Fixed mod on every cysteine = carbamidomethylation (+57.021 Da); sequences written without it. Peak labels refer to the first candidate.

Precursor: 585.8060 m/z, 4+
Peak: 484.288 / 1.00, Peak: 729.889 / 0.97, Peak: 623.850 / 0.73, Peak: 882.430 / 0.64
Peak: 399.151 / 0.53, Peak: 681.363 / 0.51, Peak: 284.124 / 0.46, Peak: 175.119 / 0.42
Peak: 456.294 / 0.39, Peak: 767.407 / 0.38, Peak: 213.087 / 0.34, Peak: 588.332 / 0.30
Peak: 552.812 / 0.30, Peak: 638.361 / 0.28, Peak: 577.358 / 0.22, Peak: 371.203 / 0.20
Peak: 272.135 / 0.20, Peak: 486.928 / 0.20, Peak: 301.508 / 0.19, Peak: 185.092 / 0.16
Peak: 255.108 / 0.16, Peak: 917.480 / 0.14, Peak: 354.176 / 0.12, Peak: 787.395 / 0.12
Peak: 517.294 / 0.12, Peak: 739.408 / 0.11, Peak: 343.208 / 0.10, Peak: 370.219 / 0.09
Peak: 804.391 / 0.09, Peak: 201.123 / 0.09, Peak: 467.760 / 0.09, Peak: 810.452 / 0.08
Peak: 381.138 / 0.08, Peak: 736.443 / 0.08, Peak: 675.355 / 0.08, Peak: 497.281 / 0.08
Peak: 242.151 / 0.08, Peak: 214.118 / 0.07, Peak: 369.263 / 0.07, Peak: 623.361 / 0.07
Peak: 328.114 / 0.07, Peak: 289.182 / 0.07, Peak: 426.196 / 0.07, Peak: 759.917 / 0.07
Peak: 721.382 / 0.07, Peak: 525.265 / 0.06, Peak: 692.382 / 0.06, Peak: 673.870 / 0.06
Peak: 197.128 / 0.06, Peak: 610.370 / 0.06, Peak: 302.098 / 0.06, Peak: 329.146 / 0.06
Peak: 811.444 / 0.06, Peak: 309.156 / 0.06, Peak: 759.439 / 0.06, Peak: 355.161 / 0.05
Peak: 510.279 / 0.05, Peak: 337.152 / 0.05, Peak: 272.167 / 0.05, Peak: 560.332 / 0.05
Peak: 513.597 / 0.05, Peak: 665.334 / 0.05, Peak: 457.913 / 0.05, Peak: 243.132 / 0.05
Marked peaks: 484.288 b4, 729.889 y13²⁺, 623.850 y11²⁺, 882.430 b8, 399.151 int(PGED), 681.363 y12²⁺, 284.124 int(PGE), 175.119 y1, 456.294 a4, 767.407 b7, 213.087 int(DP), 588.332 y10²⁺, 552.812 y9²⁺, 638.361 b6, 577.358 y4, 371.203 b3, 272.135 b2, 486.928 y13³⁺, 185.092 int(DP-CO), 255.108 b2-NH3, 917.480 y7-NH3, 354.176 b3-NH3, 787.395 y14²⁺, 517.294 y8²⁺, 739.408 a7, 343.208 a3, 804.391 y6-NH3, 467.760 y7²⁺, 675.355 y5-NH3, 242.151 int(AAV), 214.118 int(AAA), 369.263 int(RVL), 328.114 int(DPD), 289.182 y4²⁺, 426.196 int(PDAAA), 721.382 y13-NH3²⁺, 525.265 y14³⁺, 692.382 y5, 610.370 a6, 302.098 int(GED), 329.146 int(DAAA), 355.161 int(PDAA), 560.332 y4-NH3, 243.132 int(LE)
Possible identities: {"DRVLPGEDPDAAAVLEDVFRR": "99%"}
Elemental formula: C101H162N30O34
Calculated monoisotopic mass: 2339.1870 Da
Precursor mass error: +3.4 ppm
Share of listed intensity explained: 88%
Bonds covered: 15 of 20

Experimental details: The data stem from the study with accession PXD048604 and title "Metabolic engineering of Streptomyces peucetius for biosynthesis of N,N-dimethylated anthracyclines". Sample origin: Streptomyces peucetius subsp. caesius. Digestion of the proteins employed trypsin. How were the spectra acquired? On Q Exactive HF, using HCD.